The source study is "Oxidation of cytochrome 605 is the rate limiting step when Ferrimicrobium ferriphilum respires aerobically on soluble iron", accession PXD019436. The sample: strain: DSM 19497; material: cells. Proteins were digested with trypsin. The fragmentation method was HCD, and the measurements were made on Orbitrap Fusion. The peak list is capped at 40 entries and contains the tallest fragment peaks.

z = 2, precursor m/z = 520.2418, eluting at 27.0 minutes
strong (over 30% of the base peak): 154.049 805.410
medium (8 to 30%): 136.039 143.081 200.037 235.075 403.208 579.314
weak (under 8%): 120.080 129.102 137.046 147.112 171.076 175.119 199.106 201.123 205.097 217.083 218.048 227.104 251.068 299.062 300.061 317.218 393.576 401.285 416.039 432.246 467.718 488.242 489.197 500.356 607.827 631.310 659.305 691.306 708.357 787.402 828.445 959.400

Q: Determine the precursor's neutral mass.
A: With 1.00728 as the proton mass, (m/z − 1.00728) × 2 = 1038.469 Da.

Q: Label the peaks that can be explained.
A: 120.080 [imm. F] | 129.102 [y1-H2O] | 147.112 [y1] | 171.076 [b2-CH4SO] | 199.106 [int(PE-CO)] | 227.104 [int(PE)] | 235.075 [b2] | 317.218 [y3] | 403.208 [y7++] | 432.246 [y4] | 467.718 [y8-H2O++] | 488.242 [precursor-CH4SO++] | 489.197 [int(PEFD)] | 579.314 [y5] | 659.305 [int(PEFDGL)] | 708.357 [y6] | 787.402 [y7-H2O] | 805.410 [y7]

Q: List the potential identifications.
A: SM(ox)PEFDGLK
Confidence: very strong

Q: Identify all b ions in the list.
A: b2.